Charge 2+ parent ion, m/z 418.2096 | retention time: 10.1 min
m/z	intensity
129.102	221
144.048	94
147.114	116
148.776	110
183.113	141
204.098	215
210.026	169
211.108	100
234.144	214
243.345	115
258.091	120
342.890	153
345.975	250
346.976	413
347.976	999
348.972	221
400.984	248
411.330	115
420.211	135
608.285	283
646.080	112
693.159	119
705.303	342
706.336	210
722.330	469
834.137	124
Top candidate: INSTDASK, firm
Mods: none; Formula: C33H58N10O15; Intensity explained: 32%; Bond coverage: 5 of 7; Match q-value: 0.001; Protein: Uncharacterized protein (VC_A0405, Q9KMF5); Protein positions: 55-62; Species: Vibrio cholerae; Precursor neutral mass: 834.405 Da; Stretches of unproven order: S3-T4, D5-A6
Explained peaks: y1-H2O at 129.102 | y1 at 147.114 | b2-NH3 at 211.108 | y2 at 234.144 | y4 at 420.211 | y6 at 608.285 | y7-NH3 at 705.303 | y7 at 722.330

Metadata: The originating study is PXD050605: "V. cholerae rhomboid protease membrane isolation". The sample under study is from Vibrio cholerae O1 biovar El Tor str. N16961. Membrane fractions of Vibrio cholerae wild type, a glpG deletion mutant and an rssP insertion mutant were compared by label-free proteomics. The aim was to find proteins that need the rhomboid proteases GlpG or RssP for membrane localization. Conditions of this sample: strain: N16961; material: membrane fraction; fraction: gel band 10. Cleavage enzyme: trypsin. Acquisition was done on Orbitrap Fusion Lumos.